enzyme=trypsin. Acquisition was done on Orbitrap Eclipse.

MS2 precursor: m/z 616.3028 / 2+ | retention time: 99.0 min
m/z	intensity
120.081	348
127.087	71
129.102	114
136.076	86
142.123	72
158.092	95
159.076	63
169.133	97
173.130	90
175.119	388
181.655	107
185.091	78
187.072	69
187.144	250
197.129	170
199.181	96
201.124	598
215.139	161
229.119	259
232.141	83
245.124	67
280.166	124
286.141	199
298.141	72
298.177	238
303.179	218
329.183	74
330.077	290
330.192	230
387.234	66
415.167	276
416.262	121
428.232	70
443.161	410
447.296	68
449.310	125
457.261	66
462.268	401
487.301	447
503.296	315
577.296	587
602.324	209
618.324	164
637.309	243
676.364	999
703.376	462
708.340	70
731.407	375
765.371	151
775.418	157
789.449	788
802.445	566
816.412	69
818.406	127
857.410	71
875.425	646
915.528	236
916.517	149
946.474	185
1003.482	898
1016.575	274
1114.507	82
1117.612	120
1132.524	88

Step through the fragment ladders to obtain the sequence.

The 2+ precursor at m/z 616.3028 corresponds to a neutral mass of 1230.591 Da.

y ladder as read from the C-terminus, with water plus a proton (19.018) as the base:
y1 175.119: +156.101 = R
y2 232.141: +57.022 = G
y3 303.179: +71.038 = A
y4 416.262: +113.083 = L/I
y5 487.301: +71.039 = A
y6 602.324: +115.023 = D
y7 703.376: +101.052 = T
y8 818.406: +115.030 = D
y9 875.425: +57.019 = G
y ion 1003.482: +128.057 = a gap that may be Q, or A + G (this step gives no order)
y ion 1132.524: +129.042 = E
Remainder from the last y ion to MH+: 99.07 = V

b-ion ladder, read starting at the N-terminus, from a single proton (1.007):
b2 229.119: +228.112 = a gap that may be D + L/I, or E + V, or M + P (this step gives no order)
b3 286.141: +57.022 = G

b 286.141 plus y 875.425 differs from the neutral mass plus two protons by 71.04 = A

The peptide matched here is VEGAGDTDAIAGR; its mass is calculated as 1230.584 Da. Telling L from I takes more than these masses.

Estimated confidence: confident, 99%
Annotated peaks:
- 158.09: y1-NH3
- 175.12: y1
- 201.12: a2
- 229.12: b2
- 232.14: y2
- 286.14: b3
- 303.18: y3
- 416.26: y4
- 487.30: y5
- 602.32: y6
- 703.38: y7
- 818.41: y8
- 857.41: y9-H2O
- 875.43: y9
- 1003.48: y11
- 1114.51: y12-H2O
- 1132.52: y12